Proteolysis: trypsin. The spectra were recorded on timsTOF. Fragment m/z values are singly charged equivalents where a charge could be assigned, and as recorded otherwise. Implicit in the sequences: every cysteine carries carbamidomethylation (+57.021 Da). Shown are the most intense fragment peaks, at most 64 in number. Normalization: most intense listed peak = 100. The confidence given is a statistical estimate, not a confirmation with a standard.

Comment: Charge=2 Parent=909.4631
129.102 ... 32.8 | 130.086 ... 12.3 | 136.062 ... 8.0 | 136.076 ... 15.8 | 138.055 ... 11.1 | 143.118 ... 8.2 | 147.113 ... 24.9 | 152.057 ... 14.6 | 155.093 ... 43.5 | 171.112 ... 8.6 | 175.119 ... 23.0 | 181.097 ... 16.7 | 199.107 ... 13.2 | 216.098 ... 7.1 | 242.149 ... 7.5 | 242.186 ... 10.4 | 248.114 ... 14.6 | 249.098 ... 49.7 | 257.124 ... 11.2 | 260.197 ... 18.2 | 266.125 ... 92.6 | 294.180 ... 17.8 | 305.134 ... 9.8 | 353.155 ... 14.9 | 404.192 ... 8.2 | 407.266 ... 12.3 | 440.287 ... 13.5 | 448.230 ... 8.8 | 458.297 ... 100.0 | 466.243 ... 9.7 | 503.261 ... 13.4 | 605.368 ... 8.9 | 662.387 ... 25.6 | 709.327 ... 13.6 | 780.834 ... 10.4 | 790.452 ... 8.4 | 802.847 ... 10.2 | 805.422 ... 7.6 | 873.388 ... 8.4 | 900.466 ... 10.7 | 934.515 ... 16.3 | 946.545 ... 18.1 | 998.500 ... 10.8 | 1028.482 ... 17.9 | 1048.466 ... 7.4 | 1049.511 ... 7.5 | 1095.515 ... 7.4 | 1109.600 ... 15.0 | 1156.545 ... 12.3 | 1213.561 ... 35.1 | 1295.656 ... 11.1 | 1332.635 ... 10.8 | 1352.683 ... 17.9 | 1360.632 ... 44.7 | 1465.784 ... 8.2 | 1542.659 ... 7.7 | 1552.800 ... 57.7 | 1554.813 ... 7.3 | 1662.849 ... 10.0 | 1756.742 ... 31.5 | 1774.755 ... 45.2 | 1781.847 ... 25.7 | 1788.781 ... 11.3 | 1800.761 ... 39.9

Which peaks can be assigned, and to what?
y1 +K (147.113), y2 +I (260.197), y4 +PT (458.297), y5 +F (605.368), y6 +G (662.387), y7 +Q (790.452), y9 +GV (946.545), y10 +Y (1109.600), y12 +GQ(deam) (1295.656), y13 +G (1352.683), y14 +L (1465.784), y15 +S (1552.800), b2 +HQ (266.125), b3 +S (353.155), b4 +L (466.243), b7 +GGQ(deam) (709.327), b10 +YGV (1028.482), b11 +Q (1156.545), b12 +G (1213.561), b13 +F (1360.632), y1-H2O (129.102), y1-NH3 (130.086), y2-H2O (242.186), y4-H2O (440.287), y16-H2O (1662.849), b2-H2O (248.114), b2-NH3 (249.098), b4-H2O (448.230), a13 (1332.635), precursor-H2O++ (900.466), int. LG-CO (143.118), int. LG (171.112), int. PT-H2O (181.097), int. PT (199.107), int. QS (216.098), imm(Y) (136.076)

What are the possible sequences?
{"HQSLGGQ(deam)YGVQGFPTIK": "firm, 98%"}

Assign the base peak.
m/z 458.297, ion y4, the last 4 residues (PTIK), charge 1+.

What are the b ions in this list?
b2, b3, b4, b7, b10, b11, b12 and b13.